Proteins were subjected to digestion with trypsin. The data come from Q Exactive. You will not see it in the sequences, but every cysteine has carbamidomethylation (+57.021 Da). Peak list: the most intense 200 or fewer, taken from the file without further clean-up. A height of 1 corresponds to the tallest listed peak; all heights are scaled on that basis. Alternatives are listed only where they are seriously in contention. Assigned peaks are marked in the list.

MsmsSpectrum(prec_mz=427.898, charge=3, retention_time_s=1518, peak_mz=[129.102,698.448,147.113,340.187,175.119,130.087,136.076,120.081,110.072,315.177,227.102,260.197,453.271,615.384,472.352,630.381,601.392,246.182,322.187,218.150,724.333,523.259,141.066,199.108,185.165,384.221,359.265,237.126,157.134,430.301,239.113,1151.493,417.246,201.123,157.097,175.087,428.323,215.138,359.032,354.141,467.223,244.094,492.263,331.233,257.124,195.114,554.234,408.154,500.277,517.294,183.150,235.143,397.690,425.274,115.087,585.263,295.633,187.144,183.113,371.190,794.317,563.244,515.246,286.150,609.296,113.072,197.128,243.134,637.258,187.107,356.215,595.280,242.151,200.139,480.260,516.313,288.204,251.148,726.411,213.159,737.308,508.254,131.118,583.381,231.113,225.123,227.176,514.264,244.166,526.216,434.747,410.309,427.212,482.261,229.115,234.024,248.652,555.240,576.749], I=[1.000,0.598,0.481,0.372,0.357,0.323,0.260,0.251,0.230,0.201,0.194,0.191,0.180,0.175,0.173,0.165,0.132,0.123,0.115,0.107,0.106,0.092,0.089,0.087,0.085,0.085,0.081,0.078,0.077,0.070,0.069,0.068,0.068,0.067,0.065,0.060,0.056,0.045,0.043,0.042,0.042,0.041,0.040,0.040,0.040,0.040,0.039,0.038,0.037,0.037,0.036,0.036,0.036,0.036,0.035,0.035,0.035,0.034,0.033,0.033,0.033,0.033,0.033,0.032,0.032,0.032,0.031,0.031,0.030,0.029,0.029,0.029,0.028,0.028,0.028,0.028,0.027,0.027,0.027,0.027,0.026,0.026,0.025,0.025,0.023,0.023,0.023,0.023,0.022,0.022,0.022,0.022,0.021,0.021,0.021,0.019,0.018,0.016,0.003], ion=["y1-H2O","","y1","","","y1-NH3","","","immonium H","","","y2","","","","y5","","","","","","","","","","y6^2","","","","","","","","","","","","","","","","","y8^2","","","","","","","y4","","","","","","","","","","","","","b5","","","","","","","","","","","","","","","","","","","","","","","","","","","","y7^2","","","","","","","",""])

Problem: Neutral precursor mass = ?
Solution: Result 1280.672 Da; calc: (m/z − 1.00728) × 3.

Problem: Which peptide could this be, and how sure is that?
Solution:
1. NALDTHIQEIK (0.99)